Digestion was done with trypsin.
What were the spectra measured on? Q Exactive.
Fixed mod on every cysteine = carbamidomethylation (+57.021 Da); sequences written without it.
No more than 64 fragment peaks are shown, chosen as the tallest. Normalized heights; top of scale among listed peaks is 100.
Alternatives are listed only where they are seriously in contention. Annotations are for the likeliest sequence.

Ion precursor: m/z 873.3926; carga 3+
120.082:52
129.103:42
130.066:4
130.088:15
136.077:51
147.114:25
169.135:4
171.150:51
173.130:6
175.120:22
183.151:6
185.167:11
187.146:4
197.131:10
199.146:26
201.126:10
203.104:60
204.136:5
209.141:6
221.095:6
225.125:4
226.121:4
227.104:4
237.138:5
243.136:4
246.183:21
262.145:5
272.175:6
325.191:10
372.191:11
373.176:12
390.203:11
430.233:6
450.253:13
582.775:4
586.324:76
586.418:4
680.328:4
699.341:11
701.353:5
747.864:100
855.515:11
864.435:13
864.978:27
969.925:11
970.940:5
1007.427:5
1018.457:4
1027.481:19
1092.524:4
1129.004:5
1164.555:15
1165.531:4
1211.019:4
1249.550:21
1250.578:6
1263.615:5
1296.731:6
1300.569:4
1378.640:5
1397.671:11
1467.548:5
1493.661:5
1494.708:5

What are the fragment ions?
147.11 (y1 +K), 262.15 (y2 +D), 390.20 (y3 +Q), 586.32 (y5 +PV), 701.35 (y6 +D), 1027.48 (y8 +YY), 1164.56 (y9 +H), 582.78 (y9++), 1263.62 (y10 +V), 1378.64 (y11 +D), 1493.66 (y12 +D), 969.93 (y16++), 199.15 (b2 +VV), 129.10 (y1-H2O), 130.09 (y1-NH3), 372.19 (y3-H2O), 373.18 (y3-NH3), 171.15 (a2), 169.14 (int PV-CO), 197.13 (int PV), 209.14 (int VH-CO), 221.10 (int YG), 237.14 (int VH), 325.19 (int PVQ), 120.08 (imm(F)), 136.08 (imm(Y))

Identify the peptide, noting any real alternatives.
VVYGFNGCEVDDVHYYDPVQDK - 0.99

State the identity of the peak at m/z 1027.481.
The ion at m/z 1027.481 is y8, corresponding to the last 8 residues (YYDPVQDK), charge 1+.

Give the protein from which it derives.
Thiohydroximate-O-sulfate sulfur/sulfate-lyase (nitrile-forming) NSP1 (NSP1, Q9SDM9), residues 333 to 354 (other genes whose proteins hold it: 5).